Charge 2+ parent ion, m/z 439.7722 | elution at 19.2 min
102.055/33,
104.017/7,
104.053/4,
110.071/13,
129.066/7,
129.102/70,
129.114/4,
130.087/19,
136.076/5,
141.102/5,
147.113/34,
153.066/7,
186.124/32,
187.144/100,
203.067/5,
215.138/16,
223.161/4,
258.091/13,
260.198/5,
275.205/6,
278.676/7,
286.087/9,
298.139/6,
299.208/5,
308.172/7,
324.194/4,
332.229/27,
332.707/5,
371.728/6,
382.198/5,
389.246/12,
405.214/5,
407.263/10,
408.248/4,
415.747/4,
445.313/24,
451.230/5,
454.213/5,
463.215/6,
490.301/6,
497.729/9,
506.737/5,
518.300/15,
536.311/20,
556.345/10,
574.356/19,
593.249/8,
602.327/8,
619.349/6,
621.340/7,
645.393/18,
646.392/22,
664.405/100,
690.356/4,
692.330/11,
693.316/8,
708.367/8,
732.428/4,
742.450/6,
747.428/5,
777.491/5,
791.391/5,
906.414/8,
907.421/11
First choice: TIKEFLK, firm
Intensity explained: 56% | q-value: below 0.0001 | Organism: Cellulophaga lytica | Measured neutral mass: 877.530 Da | Residues the ladder does not order: none
Fragment assignments:
102.055/33 = imm E,
104.017/7 = unassigned,
104.053/4 = unassigned,
110.071/13 = unassigned,
129.066/7 = unassigned,
129.102/70 = y1-H2O,
129.114/4 = unassigned,
130.087/19 = y1-NH3,
136.076/5 = unassigned,
141.102/5 = unassigned,
147.113/34 = y1,
153.066/7 = unassigned,
186.124/32 = unassigned,
187.144/100 = a2,
203.067/5 = unassigned,
215.138/16 = b2,
223.161/4 = unassigned,
258.091/13 = unassigned,
260.198/5 = y2,
275.205/6 = unassigned,
278.676/7 = unassigned,
286.087/9 = unassigned,
298.139/6 = unassigned,
299.208/5 = unassigned,
308.172/7 = unassigned,
324.194/4 = y5-NH3++,
332.229/27 = unassigned,
332.707/5 = y5++,
371.728/6 = unassigned,
382.198/5 = unassigned,
389.246/12 = y6++,
405.214/5 = int. KEF,
407.263/10 = y3,
408.248/4 = unassigned,
415.747/4 = unassigned,
445.313/24 = unassigned,
451.230/5 = unassigned,
454.213/5 = unassigned,
463.215/6 = unassigned,
490.301/6 = unassigned,
497.729/9 = unassigned,
506.737/5 = unassigned,
518.300/15 = y4-H2O,
536.311/20 = y4,
556.345/10 = unassigned,
574.356/19 = unassigned,
593.249/8 = unassigned,
602.327/8 = b5-NH3,
619.349/6 = b5,
621.340/7 = unassigned,
645.393/18 = unassigned,
646.392/22 = y5-H2O,
664.405/100 = y5,
690.356/4 = unassigned,
692.330/11 = unassigned,
693.316/8 = unassigned,
708.367/8 = unassigned,
732.428/4 = b6,
742.450/6 = unassigned,
747.428/5 = unassigned,
777.491/5 = y6,
791.391/5 = unassigned,
906.414/8 = unassigned,
907.421/11 = unassigned

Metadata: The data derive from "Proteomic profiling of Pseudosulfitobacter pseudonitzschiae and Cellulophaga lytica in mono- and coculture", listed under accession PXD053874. Species in the dataset: Cellulophaga lytica and Pseudosulfitobacter pseudonitzschiae. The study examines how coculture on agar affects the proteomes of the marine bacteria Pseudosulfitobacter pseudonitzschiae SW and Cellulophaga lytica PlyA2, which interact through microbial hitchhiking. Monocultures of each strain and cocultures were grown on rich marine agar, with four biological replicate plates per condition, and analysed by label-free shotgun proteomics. Conditions of this sample: material: cells from agar colonies; medium: RMAR agar (1.2% agar). Enzyme used for proteolysis: trypsin. Precursors were fragmented using HCD; instrument: Orbitrap Exploris 480.